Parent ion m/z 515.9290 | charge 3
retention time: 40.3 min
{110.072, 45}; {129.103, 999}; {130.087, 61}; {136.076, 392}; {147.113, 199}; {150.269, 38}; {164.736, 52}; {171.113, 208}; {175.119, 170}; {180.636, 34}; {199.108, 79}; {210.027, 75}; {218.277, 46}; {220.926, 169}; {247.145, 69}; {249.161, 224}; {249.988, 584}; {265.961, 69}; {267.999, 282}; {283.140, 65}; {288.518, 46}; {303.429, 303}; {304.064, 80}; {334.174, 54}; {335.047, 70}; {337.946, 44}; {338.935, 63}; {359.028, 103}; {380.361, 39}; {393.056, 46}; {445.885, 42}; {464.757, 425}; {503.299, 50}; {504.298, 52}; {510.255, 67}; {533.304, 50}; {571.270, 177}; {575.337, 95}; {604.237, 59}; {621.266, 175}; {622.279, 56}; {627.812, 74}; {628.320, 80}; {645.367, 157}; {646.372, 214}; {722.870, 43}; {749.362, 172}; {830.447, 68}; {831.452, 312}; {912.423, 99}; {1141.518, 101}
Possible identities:
  KYIGATYKC(cam)DAQK	0.99
Molecular formula: C68H108N18O21S
Calculated mass: 1544.7657 Da
Error: -0.4 ppm
Explained intensity: 35%
Neutral mass: 1544.765 Da
Order not shown by the fragments: K1-Y2, G4-A5, C9-Q12
Annotated peaks: 129.103 -> y1-H2O | 130.087 -> y1-NH3 | 136.076 -> Y immonium | 147.113 -> y1 | 334.174 -> internal YIG | 510.255 -> p-NH3+++ | 533.304 -> b5 | 571.270 -> y10++ | 604.237 -> y5-NH3 | 621.266 -> y5 | 627.812 -> y11++ | 749.362 -> y6 | 912.423 -> y7

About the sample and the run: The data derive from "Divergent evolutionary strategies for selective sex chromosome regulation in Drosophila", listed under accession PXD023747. Biological source: Drosophila virilis. Recorded for this sample: treatment: FLAG pull-down of MSL2vir-FLAG; extract: anti-FLAG affinity purification, on-bead tryptic digest. The proteins underwent trypsin digestion. Spectra from Q Exactive HF, fragmentation method HCD.